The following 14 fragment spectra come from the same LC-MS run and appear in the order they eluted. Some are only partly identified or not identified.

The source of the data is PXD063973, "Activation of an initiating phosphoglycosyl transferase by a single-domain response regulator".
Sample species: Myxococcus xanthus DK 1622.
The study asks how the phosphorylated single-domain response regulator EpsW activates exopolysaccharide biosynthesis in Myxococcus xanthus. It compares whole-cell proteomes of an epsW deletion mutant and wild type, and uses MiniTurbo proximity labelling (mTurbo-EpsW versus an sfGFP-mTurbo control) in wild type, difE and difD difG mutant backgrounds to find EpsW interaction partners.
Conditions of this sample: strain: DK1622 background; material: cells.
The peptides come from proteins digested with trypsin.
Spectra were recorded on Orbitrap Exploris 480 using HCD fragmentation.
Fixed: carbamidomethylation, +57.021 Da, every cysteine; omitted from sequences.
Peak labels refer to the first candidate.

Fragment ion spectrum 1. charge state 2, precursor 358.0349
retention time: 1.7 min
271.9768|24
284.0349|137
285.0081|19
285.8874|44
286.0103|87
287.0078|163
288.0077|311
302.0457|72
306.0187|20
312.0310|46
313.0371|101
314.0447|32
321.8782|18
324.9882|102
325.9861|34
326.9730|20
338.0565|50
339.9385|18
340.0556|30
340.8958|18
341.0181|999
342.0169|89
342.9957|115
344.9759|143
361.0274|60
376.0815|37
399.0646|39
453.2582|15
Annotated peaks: no assignments
Peptide: unidentified

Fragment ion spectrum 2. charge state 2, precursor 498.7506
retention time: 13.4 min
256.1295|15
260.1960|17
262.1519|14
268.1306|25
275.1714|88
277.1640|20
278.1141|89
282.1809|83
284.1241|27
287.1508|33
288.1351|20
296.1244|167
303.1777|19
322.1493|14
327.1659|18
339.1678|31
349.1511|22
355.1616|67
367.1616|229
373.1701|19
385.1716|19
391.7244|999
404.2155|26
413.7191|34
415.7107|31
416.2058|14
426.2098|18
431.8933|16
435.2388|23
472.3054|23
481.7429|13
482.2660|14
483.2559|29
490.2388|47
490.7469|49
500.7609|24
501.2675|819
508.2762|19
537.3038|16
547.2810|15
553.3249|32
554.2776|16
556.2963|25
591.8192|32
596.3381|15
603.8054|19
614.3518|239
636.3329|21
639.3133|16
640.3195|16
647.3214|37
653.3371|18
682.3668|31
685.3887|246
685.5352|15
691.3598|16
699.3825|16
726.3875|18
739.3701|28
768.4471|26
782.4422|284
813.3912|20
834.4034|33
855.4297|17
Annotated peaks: no assignments
Peptide: unassigned

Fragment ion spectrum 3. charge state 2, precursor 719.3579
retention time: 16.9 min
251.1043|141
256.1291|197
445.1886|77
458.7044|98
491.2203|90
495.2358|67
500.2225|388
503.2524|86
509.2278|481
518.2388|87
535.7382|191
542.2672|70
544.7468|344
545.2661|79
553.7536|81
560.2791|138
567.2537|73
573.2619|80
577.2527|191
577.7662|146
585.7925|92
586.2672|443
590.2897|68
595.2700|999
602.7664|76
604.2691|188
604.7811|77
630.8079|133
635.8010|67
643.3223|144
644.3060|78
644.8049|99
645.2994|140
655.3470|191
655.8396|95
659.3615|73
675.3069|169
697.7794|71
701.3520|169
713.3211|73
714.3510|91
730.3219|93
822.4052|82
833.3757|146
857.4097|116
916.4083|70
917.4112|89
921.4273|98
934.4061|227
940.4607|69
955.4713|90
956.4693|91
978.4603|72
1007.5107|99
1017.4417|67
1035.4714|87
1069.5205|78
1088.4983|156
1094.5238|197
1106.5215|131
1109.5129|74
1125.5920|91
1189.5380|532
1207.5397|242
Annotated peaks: no assignments
Peptide: unidentified

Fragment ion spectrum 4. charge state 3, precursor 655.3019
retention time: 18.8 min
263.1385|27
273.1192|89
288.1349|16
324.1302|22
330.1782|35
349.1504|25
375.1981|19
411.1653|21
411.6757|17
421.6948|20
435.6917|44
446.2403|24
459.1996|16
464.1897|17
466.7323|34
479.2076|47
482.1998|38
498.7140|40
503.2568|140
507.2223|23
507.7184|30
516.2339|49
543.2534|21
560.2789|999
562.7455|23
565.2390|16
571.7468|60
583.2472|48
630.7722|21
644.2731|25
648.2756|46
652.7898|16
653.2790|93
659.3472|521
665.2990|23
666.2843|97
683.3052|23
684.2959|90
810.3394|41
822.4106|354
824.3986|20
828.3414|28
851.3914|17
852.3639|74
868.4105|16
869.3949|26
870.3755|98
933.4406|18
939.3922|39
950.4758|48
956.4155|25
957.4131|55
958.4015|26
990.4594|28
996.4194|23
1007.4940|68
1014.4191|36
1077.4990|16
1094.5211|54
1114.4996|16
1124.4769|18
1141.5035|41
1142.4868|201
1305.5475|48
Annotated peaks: int. YV 263.1385, int. SGQ 273.1192, int. TW 288.1349, y_7^2+ 330.1782, int. GQY 349.1504, y_3 375.1981, y_4 446.2403, int. WSGQ 459.1996, b_5-17 464.1897, y_9-18^2+ 466.7323, b_10-17^2+ 498.7140, y_5 503.2568, b_10^2+ 507.2223, y_6-17 543.2534, y_6 560.2789, b_11-17^2+ 562.7455, b_6-17 565.2390, b_12-17^2+ 644.2731, b_12^2+ 652.7898, y_7 659.3472, b_7-18 665.2990, b_7-17 666.2843, b_7 683.3052, y_8 822.4106, b_8-18 851.3914, b_8-17 852.3639, b_8 869.3949, y_9-17 933.4406, b_9-17 939.3922, y_9 950.4758, b_9 956.4155, b_9 iso1 957.4131, y_10-17 990.4594, b_10-17 996.4194, y_10 1007.4940, y_11-17 1077.4990, y_11 1094.5211, b_11-17 1124.4769, b_11 1141.5035
Peptide: NAHSATTWSGQYVGGAEAR with an M+1 precursor (good)
Chemical formula: C83H123N27O29; Cleavages seen: 10 of 18; Residues the ladder does not order: N1-T7, E17-R19

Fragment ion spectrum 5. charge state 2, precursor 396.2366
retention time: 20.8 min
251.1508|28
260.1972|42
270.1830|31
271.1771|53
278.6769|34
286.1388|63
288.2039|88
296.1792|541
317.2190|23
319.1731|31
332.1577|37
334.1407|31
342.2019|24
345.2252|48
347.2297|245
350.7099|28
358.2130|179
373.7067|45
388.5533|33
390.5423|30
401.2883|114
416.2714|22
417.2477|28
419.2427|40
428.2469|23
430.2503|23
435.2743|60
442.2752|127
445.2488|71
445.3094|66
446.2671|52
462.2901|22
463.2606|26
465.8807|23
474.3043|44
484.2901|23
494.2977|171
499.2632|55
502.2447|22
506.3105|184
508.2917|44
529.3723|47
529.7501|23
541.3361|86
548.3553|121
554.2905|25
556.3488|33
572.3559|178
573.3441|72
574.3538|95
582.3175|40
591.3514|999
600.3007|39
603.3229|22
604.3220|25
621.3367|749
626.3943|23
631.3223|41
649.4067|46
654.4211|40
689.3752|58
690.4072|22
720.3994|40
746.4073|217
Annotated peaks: a_3 270.1830, y_5^2+ 296.1792, y_3 347.2297, int. PFI 358.2130, a_4 417.2477, b_4 445.2488, y_4 494.2977, y_5-18 573.3441, y_5 591.3514
Peptide: TVPFISK (tentative)

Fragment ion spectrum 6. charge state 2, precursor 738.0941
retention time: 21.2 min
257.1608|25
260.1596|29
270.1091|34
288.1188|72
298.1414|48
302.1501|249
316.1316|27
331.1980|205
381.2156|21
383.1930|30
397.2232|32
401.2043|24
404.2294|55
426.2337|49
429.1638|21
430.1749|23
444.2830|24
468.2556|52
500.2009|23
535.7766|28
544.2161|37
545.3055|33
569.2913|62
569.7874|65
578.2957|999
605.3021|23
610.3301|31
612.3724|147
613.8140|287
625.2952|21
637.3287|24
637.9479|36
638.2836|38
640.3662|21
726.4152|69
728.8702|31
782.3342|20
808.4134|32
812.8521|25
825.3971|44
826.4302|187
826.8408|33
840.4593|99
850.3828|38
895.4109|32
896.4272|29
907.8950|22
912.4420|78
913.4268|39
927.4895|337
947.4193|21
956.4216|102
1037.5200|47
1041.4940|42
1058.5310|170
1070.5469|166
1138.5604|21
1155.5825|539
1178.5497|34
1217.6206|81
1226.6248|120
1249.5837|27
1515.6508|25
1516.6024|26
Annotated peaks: no assignments
Peptide: no confident match
Some peaks fit a peptide that may have been co-isolated: FTAPMSNNPALSPK, charge 2, m/z 737.87; its peaks: y_3 331.1980, y_4 444.2830, y_6 612.3724, y_7 726.4152, y_8 840.4593, y_9 927.4895, y_10 1058.5310, y_11 1155.5825, y_12 1226.6248

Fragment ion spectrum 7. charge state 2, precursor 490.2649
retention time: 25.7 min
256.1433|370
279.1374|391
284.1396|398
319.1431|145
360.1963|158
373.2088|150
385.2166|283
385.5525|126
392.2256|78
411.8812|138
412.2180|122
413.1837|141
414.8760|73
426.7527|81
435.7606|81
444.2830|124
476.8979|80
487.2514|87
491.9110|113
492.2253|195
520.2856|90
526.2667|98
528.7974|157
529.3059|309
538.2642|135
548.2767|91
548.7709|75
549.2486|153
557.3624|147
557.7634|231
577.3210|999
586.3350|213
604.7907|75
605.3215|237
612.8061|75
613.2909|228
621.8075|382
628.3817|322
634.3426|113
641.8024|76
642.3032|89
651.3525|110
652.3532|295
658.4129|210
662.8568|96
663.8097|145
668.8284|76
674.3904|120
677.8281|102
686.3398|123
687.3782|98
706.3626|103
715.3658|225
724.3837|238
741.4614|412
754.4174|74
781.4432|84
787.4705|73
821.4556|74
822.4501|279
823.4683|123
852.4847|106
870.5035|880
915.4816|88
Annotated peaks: b_5 529.3059, y_4 538.2642, y_5 651.3525
Peptide: VQTLSEFR (tentative)

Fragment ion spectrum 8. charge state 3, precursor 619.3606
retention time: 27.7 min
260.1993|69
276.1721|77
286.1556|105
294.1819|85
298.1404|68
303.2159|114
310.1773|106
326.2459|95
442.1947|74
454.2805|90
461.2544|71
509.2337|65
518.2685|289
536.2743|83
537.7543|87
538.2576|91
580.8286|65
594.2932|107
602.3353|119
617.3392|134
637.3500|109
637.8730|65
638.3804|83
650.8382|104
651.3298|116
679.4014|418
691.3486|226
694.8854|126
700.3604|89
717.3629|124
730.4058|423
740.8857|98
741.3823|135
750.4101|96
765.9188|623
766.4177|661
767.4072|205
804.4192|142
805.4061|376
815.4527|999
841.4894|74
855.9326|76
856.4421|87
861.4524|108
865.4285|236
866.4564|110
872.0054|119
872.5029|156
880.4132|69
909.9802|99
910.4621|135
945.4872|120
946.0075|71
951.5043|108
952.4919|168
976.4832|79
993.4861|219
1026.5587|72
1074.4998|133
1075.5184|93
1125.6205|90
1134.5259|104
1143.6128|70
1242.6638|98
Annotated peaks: no assignments
Peptide: no reliable match

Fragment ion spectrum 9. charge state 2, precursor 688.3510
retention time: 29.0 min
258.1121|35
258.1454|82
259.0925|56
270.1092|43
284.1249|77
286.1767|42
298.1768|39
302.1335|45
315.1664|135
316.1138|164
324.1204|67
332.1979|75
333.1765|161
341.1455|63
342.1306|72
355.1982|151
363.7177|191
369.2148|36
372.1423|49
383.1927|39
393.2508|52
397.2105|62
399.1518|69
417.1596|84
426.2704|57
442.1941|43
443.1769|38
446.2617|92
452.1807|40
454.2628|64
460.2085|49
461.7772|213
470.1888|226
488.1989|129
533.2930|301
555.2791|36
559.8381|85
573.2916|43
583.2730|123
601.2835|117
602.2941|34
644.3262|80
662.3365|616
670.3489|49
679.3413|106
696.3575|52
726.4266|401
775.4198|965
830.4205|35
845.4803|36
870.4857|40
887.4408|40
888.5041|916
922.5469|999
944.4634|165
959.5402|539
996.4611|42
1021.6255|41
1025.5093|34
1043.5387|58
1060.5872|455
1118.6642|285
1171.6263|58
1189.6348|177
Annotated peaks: no assignments
Peptide: unidentified
Some peaks fit a peptide that may have been co-isolated: TGVPVPVPALGVNR, charge 2, m/z 688.40; its peaks: b_3 258.1454, b_4 355.1982, b_5 454.2628, y_7 726.4266, y_9 922.5469, y_11 1118.6642

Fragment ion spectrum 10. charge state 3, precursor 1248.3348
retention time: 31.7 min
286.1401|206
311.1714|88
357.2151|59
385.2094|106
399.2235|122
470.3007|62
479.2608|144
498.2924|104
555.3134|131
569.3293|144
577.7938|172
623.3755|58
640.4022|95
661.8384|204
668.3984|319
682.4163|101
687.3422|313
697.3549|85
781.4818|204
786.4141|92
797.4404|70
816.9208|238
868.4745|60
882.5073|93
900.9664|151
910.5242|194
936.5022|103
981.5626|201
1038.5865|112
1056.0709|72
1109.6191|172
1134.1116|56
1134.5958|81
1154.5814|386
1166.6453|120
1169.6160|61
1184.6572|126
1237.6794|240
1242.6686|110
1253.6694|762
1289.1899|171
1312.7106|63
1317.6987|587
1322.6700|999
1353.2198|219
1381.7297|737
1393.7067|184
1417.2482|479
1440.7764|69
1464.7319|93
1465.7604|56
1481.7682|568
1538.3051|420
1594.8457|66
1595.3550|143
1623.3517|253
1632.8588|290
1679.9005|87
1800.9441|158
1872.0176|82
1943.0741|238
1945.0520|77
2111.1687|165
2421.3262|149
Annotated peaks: no assignments
Peptide: no confident match

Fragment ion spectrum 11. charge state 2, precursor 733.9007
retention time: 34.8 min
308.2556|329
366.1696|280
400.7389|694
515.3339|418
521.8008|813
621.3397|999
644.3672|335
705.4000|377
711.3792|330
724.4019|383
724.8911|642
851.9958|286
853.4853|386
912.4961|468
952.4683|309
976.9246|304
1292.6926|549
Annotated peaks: no assignments
Peptide: not identified

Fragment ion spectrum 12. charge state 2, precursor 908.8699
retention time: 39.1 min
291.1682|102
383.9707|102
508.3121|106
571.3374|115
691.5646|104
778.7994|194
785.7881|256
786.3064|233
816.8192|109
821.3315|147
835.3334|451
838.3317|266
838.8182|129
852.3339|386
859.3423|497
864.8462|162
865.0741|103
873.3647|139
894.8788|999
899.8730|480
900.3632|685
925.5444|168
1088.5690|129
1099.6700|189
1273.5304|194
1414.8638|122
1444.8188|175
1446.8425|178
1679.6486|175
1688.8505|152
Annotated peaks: no assignments
Peptide: not identified

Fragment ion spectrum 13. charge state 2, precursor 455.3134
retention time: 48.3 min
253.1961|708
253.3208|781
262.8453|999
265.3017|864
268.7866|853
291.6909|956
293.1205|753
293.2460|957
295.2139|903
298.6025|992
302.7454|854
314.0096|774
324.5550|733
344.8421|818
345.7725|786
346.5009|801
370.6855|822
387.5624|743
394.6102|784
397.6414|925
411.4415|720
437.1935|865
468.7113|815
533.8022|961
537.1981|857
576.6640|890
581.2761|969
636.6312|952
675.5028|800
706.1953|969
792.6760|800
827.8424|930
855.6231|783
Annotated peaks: no assignments
Peptide: no confident match

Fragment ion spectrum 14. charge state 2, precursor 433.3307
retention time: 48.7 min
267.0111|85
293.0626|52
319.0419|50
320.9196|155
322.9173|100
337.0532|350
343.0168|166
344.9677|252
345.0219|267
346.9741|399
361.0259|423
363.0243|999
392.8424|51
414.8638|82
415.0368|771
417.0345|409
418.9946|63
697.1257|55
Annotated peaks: no assignments
Peptide: no confident match